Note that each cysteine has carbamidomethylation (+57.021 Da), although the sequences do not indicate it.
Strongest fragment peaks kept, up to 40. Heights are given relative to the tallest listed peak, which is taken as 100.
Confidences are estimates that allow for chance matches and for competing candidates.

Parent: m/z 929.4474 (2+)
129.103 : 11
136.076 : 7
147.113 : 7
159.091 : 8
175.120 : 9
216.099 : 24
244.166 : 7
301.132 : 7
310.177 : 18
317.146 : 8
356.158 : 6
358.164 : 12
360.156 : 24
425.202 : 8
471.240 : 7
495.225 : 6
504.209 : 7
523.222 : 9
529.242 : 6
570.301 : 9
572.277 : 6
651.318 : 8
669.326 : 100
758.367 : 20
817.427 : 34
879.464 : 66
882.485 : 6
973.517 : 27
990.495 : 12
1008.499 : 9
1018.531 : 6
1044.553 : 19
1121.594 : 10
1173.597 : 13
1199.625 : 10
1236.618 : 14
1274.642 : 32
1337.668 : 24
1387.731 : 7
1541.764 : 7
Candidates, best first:
1. TNTGFTDLEPLPFDYK | 99%
Chemical formula: C86H124N18O28
Monoisotopic mass: 1856.8832 Da
Intensity explained: 63%
Cleavages seen: 12 of 15
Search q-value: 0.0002
Protein's organism: Streptomyces rimosus
Order not shown by the fragments: T1-N2, G4-F5, P10-L11
Fragment assignments: y1-18 (129.103) | imm(Y) (136.076) | y1 (147.113) | b2 (216.099) | y2 (310.177) | b3 (317.146) | b4-18 (356.158) | int DLE (358.164) | int PFD (360.156) | y3 (425.202) | b5-17 (504.209) | int PFDY (523.222) | y4 (572.277) | y5-18 (651.318) | y5 (669.326) | y7 (879.464) | y8-18 (990.495) | y8 (1008.499) | y9 (1121.594) | y10 (1236.618) | y11 (1337.668) | y13 (1541.764)

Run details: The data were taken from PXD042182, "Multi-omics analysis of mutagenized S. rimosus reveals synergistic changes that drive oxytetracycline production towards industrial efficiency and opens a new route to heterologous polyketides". The sample was sourced from Streptomyces rimosus subsp. rimosus. Experimental condition: material: cells. Proteins were proteolysed with trypsin. Acquired on Q Exactive HF. Charge deconvolution was applied to those fragments whose charge was readable.